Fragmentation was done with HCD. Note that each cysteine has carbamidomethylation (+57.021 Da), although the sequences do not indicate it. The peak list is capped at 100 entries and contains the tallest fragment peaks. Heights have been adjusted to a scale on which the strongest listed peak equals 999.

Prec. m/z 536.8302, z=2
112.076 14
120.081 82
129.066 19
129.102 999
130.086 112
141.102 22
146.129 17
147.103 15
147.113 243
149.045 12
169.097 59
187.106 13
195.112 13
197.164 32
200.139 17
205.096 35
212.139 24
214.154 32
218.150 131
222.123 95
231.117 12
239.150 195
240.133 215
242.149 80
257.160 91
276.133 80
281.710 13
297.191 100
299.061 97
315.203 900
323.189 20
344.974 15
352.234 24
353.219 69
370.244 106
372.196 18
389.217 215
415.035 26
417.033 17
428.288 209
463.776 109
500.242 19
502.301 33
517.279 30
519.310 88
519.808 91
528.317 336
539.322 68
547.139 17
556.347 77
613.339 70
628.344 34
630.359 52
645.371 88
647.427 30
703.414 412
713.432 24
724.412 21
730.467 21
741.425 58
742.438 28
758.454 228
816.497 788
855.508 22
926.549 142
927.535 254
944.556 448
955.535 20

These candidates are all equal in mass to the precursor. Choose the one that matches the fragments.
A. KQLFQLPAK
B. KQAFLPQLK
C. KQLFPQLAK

Chosen: A (KQLFQLPAK).

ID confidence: 99%
Ions assigned: 147.113: y1+ +K, 218.150: y2+ +A, 315.203: y3+ +P, 428.288: y4+ +L, 556.347: y5+ +Q, 703.414: y6+ +F, 816.497: y7+ +L, 944.556: y8+ +Q, 257.160: b2+ +KQ, 370.244: b3+ +L, 645.371: b5+ +FQ, 323.189: b5++, 758.454: b6+ +L, 855.508: b7+ +P, 926.549: b8+ +A, 463.776: b8++, 129.102: y1-H2O+, 130.086: y1-NH3+, 200.139: y2-H2O+, 297.191: y3-H2O+, 539.322: y5-NH3+, 927.535: y8-NH3+, 239.150: b2-H2O+, 240.133: b2-NH3+, 352.234: b3-H2O+, 353.219: b3-NH3+, 628.344: b5-NH3+, 741.425: b6-NH3+, 528.317: precursor-NH3++, 141.102: int. PA-CO, 169.097: int. PA, 214.154: int. QL-CO, 242.149: int. QL, 276.133: int. FQ, 389.217: int. QLF, 502.301: int. LFQL, 517.279: int. QLFQ, 120.081: imm F